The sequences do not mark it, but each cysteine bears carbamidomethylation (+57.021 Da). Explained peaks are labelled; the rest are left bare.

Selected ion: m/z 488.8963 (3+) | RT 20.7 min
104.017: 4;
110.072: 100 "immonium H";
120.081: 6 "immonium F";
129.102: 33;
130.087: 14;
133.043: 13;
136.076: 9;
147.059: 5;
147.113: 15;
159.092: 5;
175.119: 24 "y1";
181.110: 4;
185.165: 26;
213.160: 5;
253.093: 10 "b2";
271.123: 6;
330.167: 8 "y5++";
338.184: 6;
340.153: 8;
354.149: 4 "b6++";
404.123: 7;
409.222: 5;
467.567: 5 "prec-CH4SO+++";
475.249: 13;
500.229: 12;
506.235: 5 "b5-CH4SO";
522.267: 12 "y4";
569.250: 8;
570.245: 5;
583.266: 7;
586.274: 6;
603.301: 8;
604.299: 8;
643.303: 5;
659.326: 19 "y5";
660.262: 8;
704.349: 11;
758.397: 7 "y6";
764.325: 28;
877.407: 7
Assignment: HDVM(ox)AHVHAFER
Conf.: 0.99
Theoretical neutral mass: 1463.6728 Da; Precursor mass error: -3.9 ppm; Explained intensity: 41%; Cleavages seen: 5 of 11; From protein: Adenylosuccinate lyase (M513_06804, A0A085NB57); Residues: 107-118; Taxon: Trichuris suis; Neutral mass: 1463.667 Da; Order taken from the database: H1-D2, V3-H6, A9-E11

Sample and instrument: This one is from Trichuris suis. Proteolysis: trypsin. Data acquired on Q Exactive.